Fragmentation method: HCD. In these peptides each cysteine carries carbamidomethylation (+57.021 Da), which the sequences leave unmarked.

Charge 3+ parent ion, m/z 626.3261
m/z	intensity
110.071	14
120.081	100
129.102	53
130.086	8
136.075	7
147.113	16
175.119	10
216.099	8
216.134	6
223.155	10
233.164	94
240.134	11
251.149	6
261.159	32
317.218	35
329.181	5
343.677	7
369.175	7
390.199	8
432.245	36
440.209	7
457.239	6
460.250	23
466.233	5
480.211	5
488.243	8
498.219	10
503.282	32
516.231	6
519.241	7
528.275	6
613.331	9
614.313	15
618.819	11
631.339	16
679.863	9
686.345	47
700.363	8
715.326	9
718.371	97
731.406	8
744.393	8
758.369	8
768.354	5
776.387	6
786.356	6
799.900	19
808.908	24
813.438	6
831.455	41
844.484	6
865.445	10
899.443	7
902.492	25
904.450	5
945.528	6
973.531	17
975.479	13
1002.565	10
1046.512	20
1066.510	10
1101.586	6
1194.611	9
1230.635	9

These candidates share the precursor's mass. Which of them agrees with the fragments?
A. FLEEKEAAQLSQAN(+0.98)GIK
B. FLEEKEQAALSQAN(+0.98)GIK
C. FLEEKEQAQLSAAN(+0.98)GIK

B

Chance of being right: 0.99
Identified fragments:
* 120.081 = immonium F
* 718.371 = y7
* 233.164 = a2
* 129.102 = y1-H2O
* 831.455 = y8
* 432.245 = y4
* 317.218 = y3
* 503.282 = y5
* 261.159 = b2
* 902.492 = y9
* 808.908 = y15²⁺
* 1046.512 = b9
* 799.900 = y15-H2O²⁺
* 973.531 = y10
* 631.339 = y6
* 147.113 = y1
* 614.313 = y6-NH3
* 975.479 = b8
* 865.445 = y16²⁺
* 1230.635 = y12
* 679.863 = y13²⁺
* 758.369 = b6-H2O
* 216.099 = internal SQ
* 130.086 = y1-NH3
* 700.363 = y7-H2O
* 744.393 = y14²⁺
* 488.243 = b8²⁺
* 390.199 = b3
* 519.241 = b4
* 776.387 = b6
* 1101.586 = y11
* 813.438 = y8-H2O
* 457.239 = internal KEQA
* 516.231 = internal EEKE
* 904.450 = b7
* 329.181 = internal LSQ